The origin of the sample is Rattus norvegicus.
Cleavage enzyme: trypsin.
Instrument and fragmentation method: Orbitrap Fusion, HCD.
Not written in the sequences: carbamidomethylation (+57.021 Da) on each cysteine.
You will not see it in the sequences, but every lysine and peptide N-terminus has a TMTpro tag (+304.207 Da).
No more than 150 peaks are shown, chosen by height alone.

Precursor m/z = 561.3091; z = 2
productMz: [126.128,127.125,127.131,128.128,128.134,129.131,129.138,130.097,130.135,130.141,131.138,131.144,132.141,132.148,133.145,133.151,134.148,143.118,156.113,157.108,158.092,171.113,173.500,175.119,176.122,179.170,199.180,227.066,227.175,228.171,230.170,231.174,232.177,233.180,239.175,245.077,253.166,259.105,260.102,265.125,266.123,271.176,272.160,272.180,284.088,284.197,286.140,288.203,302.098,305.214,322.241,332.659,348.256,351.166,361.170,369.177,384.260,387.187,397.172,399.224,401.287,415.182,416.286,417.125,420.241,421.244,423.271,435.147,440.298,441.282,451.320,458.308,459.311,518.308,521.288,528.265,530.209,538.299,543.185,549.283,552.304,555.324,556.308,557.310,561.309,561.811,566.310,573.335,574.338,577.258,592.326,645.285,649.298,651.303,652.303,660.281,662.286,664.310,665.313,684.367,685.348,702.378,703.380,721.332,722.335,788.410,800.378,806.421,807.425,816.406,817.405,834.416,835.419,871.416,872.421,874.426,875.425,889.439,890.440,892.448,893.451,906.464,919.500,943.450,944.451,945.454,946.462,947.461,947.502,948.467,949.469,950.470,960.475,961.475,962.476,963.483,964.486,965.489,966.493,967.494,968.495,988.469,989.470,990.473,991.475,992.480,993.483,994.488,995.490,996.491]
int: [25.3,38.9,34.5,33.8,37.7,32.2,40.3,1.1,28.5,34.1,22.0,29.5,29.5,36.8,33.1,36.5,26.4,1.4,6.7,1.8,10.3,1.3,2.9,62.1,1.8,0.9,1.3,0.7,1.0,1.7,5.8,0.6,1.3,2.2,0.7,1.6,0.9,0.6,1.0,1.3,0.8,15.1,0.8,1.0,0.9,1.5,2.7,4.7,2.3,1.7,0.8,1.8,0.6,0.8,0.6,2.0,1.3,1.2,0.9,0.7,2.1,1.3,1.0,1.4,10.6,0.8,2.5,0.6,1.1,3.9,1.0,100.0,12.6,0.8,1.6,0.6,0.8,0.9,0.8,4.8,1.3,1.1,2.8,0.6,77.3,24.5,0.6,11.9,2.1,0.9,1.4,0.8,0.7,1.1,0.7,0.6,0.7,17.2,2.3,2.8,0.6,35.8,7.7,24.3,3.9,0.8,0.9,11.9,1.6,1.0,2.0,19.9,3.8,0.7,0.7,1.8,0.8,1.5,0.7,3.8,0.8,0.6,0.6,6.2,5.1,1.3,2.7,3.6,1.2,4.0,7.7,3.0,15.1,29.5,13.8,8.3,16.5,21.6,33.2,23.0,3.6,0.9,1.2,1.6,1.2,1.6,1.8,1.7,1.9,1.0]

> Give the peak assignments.
175.12 -> y1 | 288.20 -> y2 | 401.29 -> y3 | 458.31 -> y4 | 573.34 -> y5 | 702.38 -> y6 | 420.24 -> b1 | 549.28 -> b2 | 664.31 -> b3 | 721.33 -> b4 | 834.42 -> b5 | 947.50 -> b6 | 157.11 -> y1-H2O | 158.09 -> y1-NH3 | 271.18 -> y2-NH3 | 384.26 -> y3-NH3 | 440.30 -> y4-H2O | 441.28 -> y4-NH3 | 555.32 -> y5-H2O | 556.31 -> y5-NH3 | 684.37 -> y6-H2O | 685.35 -> y6-NH3 | 816.41 -> b5-H2O | 521.29 -> a2 | 806.42 -> a5 | 919.50 -> a6 | 552.30 -> parent-H2O²⁺ | 561.31 -> parent²⁺ | 143.12 -> GL-CO internal | 171.11 -> GL internal | 199.18 -> LL-CO internal | 227.07 -> ED-H2O internal | 227.18 -> LL internal | 245.08 -> ED internal | 284.09 -> EDG-H2O internal | 284.20 -> GLL internal | 286.14 -> DGL internal | 302.10 -> EDG internal | 399.22 -> DGLL internal | 415.18 -> EDGL internal | 305.21 -> intact tag | 126.13 -> tag reporter | 127.13 -> tag reporter | 127.13 -> tag reporter | 128.13 -> tag reporter | 128.13 -> tag reporter | 129.13 -> tag reporter | 129.14 -> tag reporter | 130.14 -> tag reporter | 130.14 -> tag reporter | 131.14 -> tag reporter | 131.14 -> tag reporter | 132.14 -> tag reporter | 132.15 -> tag reporter | 133.15 -> tag reporter | 133.15 -> tag reporter | 134.15 -> tag reporter | 176.12 -> y1+i | 272.18 -> y2-NH3+i | 421.24 -> b1+i | 459.31 -> y4+i | 557.31 -> y5-NH3+i | 561.81 -> parent²⁺+i | 574.34 -> y5+i | 665.31 -> b3+i | 703.38 -> y6+i | 722.34 -> b4+i | 807.43 -> a5+i | 835.42 -> b5+i

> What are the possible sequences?
DEDGLLR, probability 99%

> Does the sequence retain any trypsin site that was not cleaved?
There are none.

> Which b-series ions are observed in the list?
b1, b2, b3, b4, b5 and b6.

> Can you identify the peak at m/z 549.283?
The ion at m/z 549.283 is b2, corresponding to the first 2 residues (DE), charge 1+.